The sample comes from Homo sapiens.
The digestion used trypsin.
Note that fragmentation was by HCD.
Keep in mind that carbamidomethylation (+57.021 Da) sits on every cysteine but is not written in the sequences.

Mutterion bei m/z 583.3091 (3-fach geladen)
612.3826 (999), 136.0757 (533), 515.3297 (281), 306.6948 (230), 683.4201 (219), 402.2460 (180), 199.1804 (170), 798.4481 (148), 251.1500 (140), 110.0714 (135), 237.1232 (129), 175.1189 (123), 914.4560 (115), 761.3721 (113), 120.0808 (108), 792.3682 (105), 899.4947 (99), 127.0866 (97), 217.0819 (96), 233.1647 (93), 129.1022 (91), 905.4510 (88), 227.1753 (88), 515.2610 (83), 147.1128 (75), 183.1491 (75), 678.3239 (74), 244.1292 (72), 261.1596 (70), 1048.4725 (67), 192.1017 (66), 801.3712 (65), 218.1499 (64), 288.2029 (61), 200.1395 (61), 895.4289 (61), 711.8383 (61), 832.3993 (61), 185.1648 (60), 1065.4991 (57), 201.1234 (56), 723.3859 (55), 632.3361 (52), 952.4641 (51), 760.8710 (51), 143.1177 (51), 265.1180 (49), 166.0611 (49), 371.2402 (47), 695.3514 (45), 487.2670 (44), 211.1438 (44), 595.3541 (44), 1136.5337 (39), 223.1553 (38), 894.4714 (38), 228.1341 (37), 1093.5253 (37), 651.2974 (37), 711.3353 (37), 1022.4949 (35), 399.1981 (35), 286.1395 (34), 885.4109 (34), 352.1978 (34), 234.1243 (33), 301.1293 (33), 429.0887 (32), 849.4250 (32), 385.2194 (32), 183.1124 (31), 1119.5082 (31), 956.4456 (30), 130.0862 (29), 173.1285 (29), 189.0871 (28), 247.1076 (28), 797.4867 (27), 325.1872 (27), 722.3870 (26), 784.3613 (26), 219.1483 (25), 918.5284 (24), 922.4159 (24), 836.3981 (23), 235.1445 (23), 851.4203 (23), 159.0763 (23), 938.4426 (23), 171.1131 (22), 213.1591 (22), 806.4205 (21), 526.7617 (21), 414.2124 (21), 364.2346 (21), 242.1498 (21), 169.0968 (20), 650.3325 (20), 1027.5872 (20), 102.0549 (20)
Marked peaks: immonium H 110.0714, immonium Y 136.0757, internal AP 169.0968, y1 175.1189, internal PL-CO 183.1491, internal TD-CO 189.0871, internal LN-CO 200.1395, internal PL 211.1438, internal TD 217.0819, internal LH-CO 223.1553, internal LN 228.1341, a2 237.1232, b2-H2O 247.1076, internal LH 251.1500, b2 265.1180, y2 288.2029, internal HY 301.1293, y5++ 306.6948, internal PLN 325.1872, internal TLH 352.1978, y3-NH3 385.2194, y3 402.2460, internal LHY 414.2124, a4 487.2670, b4 515.2610, y4 515.3297, y5-NH3 595.3541, y5 612.3826, a5 650.3325, b5 678.3239, y6 683.4201, y7 798.4481, b6-NH3 832.3993, b6 849.4250, y8 899.4947, b8-NH3 1048.4725, b8 1065.4991, b9-NH3 1119.5082, b9 1136.5337
Ranking: {"YTLHYK[Carbamyl]TDAPLNIR": "more likely than not", "[Carbamyl]-YTLHYKTDAPLNIR": "less likely"}
Same sequence; the site is what is uncertain.
From protein: Heat shock protein 75 kDa, mitochondrial (TRAP1, Q12931); Residues: 327-340; Precursor neutral mass: 1746.905 Da